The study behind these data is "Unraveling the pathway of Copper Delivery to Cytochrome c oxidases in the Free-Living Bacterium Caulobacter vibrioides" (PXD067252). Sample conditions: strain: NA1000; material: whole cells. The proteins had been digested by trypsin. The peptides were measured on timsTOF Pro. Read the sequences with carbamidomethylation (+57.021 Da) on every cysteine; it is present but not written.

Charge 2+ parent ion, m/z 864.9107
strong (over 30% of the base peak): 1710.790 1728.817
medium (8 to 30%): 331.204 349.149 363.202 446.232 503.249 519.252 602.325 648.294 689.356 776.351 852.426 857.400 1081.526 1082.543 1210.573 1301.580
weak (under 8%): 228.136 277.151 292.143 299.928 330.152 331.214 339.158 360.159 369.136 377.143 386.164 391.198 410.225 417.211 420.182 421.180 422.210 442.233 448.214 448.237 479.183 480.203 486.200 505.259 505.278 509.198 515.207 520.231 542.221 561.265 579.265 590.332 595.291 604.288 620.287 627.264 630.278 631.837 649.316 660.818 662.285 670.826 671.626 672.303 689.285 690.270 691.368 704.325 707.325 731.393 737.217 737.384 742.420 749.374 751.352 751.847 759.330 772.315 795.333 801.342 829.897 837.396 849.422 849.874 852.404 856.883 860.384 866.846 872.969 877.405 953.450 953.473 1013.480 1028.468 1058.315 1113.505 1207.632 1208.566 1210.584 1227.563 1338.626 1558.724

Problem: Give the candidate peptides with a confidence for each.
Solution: AVGYQEQTYSVGDVGR 0.99

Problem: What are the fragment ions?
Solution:
ion	m/z
y3 +VGR	331.21
y4 +D	446.23
y5 +G	503.25
y6 +V	602.33
y7 +S	689.36
y8 +Y	852.43
y9 +T	953.47
y10 +Q	1081.53
y11 +E	1210.57
y12 +Q	1338.63
y13(2+) +Y	751.35
y14 +G	1558.72
b3 +AVG	228.14
b4 +Y	391.20
b5 +Q	519.25
b6 +E	648.29
b7 +Q	776.35
b8 +T	877.41
y12-H2O(2+)	660.82
b6-H2O	630.28
b7-NH3	759.33
b8-NH3	860.38
b11-H2O	1208.57
a4	363.20
prec	1728.82
int(GYQ)	349.15
int(QEQ)	386.16
y13(2+)+i	751.85